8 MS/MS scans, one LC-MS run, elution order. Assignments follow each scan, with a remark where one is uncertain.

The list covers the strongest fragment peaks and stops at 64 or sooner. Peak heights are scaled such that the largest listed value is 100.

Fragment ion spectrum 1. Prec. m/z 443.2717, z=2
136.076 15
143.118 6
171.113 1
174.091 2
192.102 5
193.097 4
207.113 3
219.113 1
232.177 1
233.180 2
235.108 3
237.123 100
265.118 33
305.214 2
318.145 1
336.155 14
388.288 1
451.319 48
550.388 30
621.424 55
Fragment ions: nothing assigned
Top hit: unassigned

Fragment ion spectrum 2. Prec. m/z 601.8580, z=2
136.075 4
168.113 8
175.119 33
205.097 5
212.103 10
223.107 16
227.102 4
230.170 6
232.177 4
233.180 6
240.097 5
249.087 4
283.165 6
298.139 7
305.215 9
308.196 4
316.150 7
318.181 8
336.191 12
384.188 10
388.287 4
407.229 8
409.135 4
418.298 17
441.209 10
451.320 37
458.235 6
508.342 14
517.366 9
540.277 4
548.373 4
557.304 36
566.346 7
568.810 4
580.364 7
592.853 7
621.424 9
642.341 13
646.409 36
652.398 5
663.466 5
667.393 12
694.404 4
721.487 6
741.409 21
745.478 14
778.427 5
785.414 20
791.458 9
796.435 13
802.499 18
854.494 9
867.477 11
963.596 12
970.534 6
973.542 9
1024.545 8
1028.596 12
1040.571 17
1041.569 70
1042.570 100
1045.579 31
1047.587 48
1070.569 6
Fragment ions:
- 175.119: y1
- 458.235: y4
- 557.304: y5
- 785.414: y7
- 418.298: b1
- 517.366: b2
- 646.409: b3
- 745.478: b4
- 802.499: b5
- 1028.596: b7
- 384.188: y3-17
- 441.209: y4-17
- 540.277: y5-17
- 592.853: precursor-18^2
- 305.215: tag ion
Top hit: [TMTpro]-LVEVGPER (very likely, 90%)
PTMs: a TMTpro tag on the N-terminus; Share of listed intensity explained: 28%

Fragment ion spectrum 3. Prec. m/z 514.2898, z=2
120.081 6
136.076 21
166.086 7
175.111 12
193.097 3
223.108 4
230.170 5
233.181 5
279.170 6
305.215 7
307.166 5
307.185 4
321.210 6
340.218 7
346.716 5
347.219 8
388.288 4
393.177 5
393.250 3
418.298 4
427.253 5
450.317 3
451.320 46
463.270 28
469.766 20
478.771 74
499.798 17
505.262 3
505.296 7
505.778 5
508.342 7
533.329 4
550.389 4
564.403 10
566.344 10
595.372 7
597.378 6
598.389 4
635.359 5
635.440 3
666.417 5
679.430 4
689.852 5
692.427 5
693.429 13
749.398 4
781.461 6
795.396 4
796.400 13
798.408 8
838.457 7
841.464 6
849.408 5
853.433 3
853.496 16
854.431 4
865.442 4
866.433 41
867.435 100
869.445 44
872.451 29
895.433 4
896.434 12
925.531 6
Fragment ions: nothing assigned
Top hit: no reliable match

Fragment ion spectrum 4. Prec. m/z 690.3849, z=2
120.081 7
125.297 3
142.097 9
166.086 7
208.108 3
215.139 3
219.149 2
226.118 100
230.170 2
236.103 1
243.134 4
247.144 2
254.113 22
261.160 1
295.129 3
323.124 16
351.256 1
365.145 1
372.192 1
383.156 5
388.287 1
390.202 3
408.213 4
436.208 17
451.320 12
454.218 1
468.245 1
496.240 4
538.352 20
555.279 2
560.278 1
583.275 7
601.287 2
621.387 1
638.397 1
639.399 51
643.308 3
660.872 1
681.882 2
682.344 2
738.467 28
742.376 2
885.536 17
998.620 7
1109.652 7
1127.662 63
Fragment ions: nothing assigned
Top hit: none found

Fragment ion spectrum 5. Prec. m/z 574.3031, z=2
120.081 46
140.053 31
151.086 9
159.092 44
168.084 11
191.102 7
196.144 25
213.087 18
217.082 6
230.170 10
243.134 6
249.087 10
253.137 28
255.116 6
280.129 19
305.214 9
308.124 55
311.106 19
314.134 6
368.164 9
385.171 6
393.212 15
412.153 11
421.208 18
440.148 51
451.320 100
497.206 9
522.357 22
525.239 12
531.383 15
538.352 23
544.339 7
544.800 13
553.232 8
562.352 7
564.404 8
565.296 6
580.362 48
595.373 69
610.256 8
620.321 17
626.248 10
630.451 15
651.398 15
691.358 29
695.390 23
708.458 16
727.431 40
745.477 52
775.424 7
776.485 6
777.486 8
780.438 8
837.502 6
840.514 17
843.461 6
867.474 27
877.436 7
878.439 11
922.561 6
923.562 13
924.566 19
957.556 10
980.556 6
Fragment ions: nothing assigned
Top hit: unidentified

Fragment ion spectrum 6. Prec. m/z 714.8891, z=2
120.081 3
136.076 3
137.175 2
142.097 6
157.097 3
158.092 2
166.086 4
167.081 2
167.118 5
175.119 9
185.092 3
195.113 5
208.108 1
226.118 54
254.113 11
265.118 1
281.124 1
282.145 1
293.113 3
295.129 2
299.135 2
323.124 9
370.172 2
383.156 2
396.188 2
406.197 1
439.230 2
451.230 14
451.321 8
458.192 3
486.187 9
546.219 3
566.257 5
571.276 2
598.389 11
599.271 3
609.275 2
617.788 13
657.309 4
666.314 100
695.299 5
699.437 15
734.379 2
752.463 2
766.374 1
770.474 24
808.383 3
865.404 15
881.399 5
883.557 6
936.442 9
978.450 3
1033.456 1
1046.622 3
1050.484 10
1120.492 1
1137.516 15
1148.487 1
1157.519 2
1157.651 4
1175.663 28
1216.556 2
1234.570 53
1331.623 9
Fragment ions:
- 451.321: y1
- 598.389: y2
- 699.437: y3
- 770.474: y4
- 883.557: y5
- 546.219: b4
- 752.463: y4-18
- 120.081: Imm-F
Top hit: [Acetyl]-M[Oxidation]ENILATFK[TMTpro] (likely, 70%) / another sequence or form (long shot, 30%)

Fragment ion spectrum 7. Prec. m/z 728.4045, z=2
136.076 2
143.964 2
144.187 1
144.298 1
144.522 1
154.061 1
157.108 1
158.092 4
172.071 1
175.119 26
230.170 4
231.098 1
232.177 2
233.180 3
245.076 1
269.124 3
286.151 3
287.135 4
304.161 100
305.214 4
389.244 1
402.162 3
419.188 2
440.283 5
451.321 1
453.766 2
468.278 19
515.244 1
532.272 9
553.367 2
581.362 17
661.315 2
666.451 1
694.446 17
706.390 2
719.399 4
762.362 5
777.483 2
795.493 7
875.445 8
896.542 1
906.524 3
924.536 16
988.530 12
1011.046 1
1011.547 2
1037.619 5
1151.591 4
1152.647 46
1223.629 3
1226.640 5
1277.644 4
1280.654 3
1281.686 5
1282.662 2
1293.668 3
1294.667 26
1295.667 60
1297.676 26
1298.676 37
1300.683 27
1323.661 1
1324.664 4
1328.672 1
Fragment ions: nothing assigned
Top hit: no reliable match

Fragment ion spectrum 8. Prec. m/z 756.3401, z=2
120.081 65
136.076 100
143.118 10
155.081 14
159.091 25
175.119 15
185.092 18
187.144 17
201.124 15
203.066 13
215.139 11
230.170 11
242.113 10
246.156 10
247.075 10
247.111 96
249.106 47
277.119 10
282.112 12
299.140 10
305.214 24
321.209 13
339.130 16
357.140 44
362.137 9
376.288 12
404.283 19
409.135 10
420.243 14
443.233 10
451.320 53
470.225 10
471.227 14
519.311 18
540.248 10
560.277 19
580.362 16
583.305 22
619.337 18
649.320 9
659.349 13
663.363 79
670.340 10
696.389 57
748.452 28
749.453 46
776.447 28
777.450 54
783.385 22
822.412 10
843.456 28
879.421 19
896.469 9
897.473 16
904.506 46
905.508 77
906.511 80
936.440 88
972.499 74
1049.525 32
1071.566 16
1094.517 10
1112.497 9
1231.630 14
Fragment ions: nothing assigned
Top hit: unidentified

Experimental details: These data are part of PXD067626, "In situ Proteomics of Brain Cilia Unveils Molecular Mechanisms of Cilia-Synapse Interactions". The sample was obtained from Mus musculus. Recorded for this sample: extract: streptavidin-enriched biotinylated proteins; fraction: fraction 3. Protease used: trypsin. Fragmentation: HCD.